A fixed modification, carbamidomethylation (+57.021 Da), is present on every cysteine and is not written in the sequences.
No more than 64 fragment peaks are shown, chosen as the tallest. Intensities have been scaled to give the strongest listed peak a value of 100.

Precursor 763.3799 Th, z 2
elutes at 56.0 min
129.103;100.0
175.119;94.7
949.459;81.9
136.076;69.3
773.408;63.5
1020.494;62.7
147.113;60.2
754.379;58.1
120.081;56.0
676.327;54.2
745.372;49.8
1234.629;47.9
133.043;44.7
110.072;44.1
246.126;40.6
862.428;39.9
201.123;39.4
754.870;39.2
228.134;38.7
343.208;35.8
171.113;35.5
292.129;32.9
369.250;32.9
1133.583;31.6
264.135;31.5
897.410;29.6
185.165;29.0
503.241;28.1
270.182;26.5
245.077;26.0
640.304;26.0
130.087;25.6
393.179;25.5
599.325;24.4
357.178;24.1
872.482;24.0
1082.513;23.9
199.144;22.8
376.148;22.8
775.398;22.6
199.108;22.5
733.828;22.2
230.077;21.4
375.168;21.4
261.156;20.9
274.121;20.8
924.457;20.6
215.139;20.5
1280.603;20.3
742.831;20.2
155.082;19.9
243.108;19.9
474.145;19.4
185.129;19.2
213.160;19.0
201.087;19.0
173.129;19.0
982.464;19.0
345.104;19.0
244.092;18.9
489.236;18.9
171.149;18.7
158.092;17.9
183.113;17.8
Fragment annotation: 175.119 -> y1 +R, 676.327 -> y6, 775.398 -> y7 +V, 862.428 -> y8 +S, 949.459 -> y9 +S, 1020.494 -> y10 +A, 1133.583 -> y11 +L, 1234.629 -> y12 +T, 292.129 -> b2 +QY, 393.179 -> b3 +T, 158.092 -> y1-NH3, 274.121 -> b2-H2O, 375.168 -> b3-H2O, 376.148 -> b3-NH3, 489.236 -> b4-NH3, 264.135 -> a2, 754.379 -> precursor-H2O++, 754.870 -> precursor-NH3++, 136.076 -> imm Y
Best match: QYTLASSVGTDVER - confident, 99%
Modifications: none
Chemical formula: C64H104N18O25
Calculated monoisotopic mass: 1524.7420 Da
Intensity explained: 37%
Backbone bonds with an ion: 8 of 13
From protein: Intraflagellar transport protein 88 (GL50803_0016660, A0A644F649)
Position in protein: 225-238
Taxon: Giardia intestinalis
Neutral mass: 1524.745 Da
Residues the ladder does not order: Q1-Y2, G9-E13

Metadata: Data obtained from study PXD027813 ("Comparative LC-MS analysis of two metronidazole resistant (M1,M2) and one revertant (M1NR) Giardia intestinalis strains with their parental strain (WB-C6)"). Sampled organism(s): Giardia lamblia ATCC 50803. The sample: material: trophozoite cells; medium: TYI-S-33; strain: WB-C6; genotype: parental, metronidazole sensitive. The peptides result from digestion with trypsin. Fragmentation: HCD; instrument: Q Exactive Plus.